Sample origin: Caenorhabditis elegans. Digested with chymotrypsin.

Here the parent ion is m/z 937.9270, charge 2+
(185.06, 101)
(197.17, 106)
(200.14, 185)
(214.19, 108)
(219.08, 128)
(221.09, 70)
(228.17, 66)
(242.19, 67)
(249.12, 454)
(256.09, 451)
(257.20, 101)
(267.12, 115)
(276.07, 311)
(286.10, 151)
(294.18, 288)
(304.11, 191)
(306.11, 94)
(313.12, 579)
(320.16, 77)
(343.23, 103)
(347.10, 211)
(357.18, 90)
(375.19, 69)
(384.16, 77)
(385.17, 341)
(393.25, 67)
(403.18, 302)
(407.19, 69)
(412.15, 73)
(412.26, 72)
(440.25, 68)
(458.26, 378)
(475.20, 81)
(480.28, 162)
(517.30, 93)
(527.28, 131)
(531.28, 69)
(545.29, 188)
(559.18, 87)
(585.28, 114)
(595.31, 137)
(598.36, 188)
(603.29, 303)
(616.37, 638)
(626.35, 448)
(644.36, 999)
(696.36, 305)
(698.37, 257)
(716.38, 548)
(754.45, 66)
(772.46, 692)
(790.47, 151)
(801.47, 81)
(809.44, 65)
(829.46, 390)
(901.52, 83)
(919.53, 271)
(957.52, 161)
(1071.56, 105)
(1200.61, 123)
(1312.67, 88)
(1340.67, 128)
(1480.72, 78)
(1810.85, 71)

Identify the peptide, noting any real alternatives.
1) DC[Carbamidomethyl]AKKIIQNEGM[Oxidation]SAM[Oxidation]F (near certain, 99%)

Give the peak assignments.
313.12 -> y_2 | 384.16 -> y_3 | 276.07 -> b_2 | 347.10 -> b_3 | 475.20 -> b_4 | 603.29 -> b_5 | 716.38 -> b_6 | 829.46 -> b_7 | 957.52 -> b_8 | 1071.56 -> b_9 | 1200.61 -> b_10 | 249.12 -> y_2-CH4SO | 320.16 -> y_3-CH4SO | 407.19 -> y_4-CH4SO | 585.28 -> b_5-H2O | 698.37 -> b_6-H2O | 527.28 -> b_9-H2O(2+) | 1340.67 -> b_12-CH4SO | 801.47 -> a_7 | 306.11 -> int(M[Oxidation]SA)

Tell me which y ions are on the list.
y2 and y3.